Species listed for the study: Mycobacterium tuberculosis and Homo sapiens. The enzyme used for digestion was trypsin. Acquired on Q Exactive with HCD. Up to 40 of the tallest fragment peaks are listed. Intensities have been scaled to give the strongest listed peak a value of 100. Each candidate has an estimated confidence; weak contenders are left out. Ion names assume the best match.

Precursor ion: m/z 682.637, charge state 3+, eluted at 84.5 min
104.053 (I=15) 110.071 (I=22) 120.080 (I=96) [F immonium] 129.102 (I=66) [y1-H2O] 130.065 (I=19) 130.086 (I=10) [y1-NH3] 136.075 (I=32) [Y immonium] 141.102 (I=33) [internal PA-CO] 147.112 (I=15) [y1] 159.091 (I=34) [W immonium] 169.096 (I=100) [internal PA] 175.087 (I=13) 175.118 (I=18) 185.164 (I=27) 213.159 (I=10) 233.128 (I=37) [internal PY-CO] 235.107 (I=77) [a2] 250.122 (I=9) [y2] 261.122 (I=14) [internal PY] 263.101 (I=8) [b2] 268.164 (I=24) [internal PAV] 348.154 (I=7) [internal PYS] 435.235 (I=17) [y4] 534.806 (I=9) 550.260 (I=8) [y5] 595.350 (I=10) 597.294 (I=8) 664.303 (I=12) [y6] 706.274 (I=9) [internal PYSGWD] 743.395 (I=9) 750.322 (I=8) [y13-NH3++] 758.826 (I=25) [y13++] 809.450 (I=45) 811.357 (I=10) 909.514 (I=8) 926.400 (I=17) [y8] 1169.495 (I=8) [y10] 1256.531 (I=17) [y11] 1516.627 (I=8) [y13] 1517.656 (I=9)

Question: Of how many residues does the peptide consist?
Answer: It contains 18 residues.

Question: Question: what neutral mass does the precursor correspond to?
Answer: The value is 2044.889 Da, the product of (m/z − 1.00728) and 3.

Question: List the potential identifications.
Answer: DFPAVPYSGWDFNDGKCK [confident, 99%]